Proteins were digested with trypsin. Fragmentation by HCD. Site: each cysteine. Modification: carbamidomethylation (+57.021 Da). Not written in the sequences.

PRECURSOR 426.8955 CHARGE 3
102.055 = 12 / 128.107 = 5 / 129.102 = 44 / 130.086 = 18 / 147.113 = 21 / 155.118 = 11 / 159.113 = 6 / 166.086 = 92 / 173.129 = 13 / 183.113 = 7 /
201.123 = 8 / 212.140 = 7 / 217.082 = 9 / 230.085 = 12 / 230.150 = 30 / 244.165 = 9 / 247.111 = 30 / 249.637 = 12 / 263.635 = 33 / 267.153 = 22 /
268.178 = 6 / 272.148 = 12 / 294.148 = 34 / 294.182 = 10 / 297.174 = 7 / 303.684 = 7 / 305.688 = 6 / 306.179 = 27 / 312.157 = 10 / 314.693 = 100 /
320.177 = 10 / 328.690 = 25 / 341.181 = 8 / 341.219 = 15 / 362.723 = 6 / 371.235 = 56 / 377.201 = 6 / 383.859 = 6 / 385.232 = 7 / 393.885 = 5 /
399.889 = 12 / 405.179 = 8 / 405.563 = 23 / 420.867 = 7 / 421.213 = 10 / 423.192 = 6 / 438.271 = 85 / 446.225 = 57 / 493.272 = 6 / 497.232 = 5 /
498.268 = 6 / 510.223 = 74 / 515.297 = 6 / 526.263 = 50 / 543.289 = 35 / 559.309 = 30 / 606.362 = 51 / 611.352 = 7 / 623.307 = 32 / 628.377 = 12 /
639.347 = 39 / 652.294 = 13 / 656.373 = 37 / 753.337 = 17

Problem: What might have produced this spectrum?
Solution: {"KREEILSEM(ox)K": "99%"}

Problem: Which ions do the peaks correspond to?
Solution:
510.223  y4
446.225  y4-CH4SO
526.263  b4-NH3
129.102  y1-H2O
639.347  b5-NH3
656.373  b5
543.289  b4
294.148  y2
263.635  b4-NH3(2+)
623.307  y5
559.309  y5-CH4SO
230.150  y2-CH4SO
328.690  b5(2+)
405.563  precursor-CH4SO(3+)
147.113  y1
130.086  y1-NH3
272.148  b4(2+)
102.055  imm. E
628.377  a5
320.177  b5-NH3(2+)
312.157  y5(2+)
405.179  y3-H2O
385.232  b6(2+)
515.297  a4
423.192  y3
493.272  b8(2+)
268.178  b2-NH3

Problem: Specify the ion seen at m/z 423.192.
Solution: That peak, m/z 423.192, is y3: the last 3 residues (EMK), charge 1+.

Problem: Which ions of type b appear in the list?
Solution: b4, b5, b6 and b8.

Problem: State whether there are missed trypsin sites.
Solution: Yes, 2; the enzyme did not cut after K1 and R2.